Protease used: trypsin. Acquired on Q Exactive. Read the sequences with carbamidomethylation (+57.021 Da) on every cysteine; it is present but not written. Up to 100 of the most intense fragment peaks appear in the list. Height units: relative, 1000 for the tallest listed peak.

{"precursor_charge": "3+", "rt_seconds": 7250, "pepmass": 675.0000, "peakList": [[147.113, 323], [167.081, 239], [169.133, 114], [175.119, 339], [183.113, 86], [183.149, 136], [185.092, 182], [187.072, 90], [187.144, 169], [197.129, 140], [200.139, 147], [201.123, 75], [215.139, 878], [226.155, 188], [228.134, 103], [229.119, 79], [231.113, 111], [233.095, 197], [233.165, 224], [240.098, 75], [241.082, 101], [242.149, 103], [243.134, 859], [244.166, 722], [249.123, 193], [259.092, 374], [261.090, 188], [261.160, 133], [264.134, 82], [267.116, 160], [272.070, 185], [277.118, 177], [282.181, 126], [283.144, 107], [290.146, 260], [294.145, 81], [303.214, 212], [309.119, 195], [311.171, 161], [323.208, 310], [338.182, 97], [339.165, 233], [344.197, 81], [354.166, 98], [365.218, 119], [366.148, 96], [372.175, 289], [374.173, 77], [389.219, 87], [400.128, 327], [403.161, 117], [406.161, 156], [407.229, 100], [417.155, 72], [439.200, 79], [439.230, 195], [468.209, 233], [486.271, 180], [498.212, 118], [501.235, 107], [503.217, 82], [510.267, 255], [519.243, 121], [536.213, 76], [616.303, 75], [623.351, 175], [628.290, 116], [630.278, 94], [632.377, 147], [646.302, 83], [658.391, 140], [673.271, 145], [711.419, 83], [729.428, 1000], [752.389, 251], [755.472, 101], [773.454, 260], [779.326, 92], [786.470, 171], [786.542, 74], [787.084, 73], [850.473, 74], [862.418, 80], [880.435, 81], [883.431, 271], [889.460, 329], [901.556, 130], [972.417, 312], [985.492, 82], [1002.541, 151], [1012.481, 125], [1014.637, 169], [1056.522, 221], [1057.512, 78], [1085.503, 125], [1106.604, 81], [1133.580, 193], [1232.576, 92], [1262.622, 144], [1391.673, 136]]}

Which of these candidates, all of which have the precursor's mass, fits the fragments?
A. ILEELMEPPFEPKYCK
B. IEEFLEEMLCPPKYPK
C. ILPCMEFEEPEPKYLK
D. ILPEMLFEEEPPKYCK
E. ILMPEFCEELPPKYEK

B = IEEFLEEMLCPPKYPK.

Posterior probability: 0.99
Fragment annotation: y6 = 729.428, a2 = 215.139, b2 = 243.134, y2 = 244.166, y7 = 889.460, y1 = 147.113, int PPK = 323.208, b3 = 372.175, y9 = 1133.580, y2-18 = 226.155, int PPKY = 486.271, int EEF = 406.161, y8 = 1002.541, y5 = 632.377, y10 = 1262.622, y11 = 1391.673, b4 = 519.243, y6^2 = 365.218, b4-18 = 501.235, y3 = 407.229, b3-18 = 354.166, y3-18 = 389.219, int LEEM = 503.217, int EML = 374.173
Another precursor seems to contribute: QCQVPLATIIKPFATLPK/3 at m/z 675.72, with b3 = 417.155, y7 = 773.454, y8 = 901.556, y9 = 1014.637